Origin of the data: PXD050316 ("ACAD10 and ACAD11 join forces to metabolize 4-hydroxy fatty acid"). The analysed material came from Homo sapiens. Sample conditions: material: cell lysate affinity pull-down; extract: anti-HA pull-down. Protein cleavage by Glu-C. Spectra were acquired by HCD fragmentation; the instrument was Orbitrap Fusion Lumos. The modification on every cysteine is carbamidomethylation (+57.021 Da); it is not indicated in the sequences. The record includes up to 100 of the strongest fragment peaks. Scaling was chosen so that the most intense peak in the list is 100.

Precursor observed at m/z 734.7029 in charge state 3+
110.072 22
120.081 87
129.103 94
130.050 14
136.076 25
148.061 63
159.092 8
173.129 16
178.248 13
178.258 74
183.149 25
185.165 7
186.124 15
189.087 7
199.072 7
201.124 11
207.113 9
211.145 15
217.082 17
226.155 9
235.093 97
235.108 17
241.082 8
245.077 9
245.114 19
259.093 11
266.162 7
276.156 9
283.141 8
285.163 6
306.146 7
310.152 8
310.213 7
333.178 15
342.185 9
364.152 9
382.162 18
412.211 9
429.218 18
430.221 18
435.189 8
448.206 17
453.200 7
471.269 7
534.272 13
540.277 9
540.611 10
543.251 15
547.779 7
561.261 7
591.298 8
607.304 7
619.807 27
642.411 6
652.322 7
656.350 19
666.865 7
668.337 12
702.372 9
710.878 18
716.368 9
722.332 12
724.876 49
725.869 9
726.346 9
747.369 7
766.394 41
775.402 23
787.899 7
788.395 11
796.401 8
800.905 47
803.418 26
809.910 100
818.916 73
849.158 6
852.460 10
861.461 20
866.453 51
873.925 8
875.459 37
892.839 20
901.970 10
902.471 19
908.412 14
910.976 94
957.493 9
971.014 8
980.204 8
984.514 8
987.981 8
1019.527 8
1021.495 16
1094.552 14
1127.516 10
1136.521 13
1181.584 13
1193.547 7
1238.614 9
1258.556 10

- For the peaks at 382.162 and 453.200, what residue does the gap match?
  Observed 71.038, residue mass 71.037, matched to alanine (A).

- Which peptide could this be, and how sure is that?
  RTNVANFPGHSGPITSIAFSE
ID confidence: 99%

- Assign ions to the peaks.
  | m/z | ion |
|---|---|
| 148.061 | y1 |
| 235.093 | y2 |
| 382.162 | y3 |
| 453.200 | y4 |
| 471.269 | b4 |
| 656.350 | b6 |
| 803.418 | b7 |
| 957.493 | b9 |
| 1094.552 | b10 |
| 547.779 | b10++ |
| 1181.584 | b11 |
| 591.298 | b11++ |
| 1238.614 | b12 |
| 619.807 | b12++ |
| 668.337 | b13++ |
| 724.876 | b14++ |
| 775.402 | b15++ |
| 818.916 | b16++ |
| 875.459 | b17++ |
| 910.976 | b18++ |
| 984.514 | b19++ |
| 130.050 | y1-H2O |
| 217.082 | y2-H2O |
| 364.152 | y3-H2O |
| 435.189 | y4-H2O |
| 716.368 | b14-NH3++ |
| 766.394 | b15-H2O++ |
| 809.910 | b16-H2O++ |
| 866.453 | b17-H2O++ |
| 901.970 | b18-H2O++ |
| 902.471 | b18-NH3++ |
| 173.129 | internal-SI-CO |
| 183.149 | internal-PI-CO |
| 189.087 | internal-TS |
| 201.124 | internal-SI |
| 207.113 | internal-FS-CO |
| 211.145 | internal-PI |
| 235.108 | internal-FS |
| 306.146 | internal-AFS |
| 110.072 | H immonium |
| 120.081 | F immonium |

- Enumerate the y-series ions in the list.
  y1, y2, y3 and y4.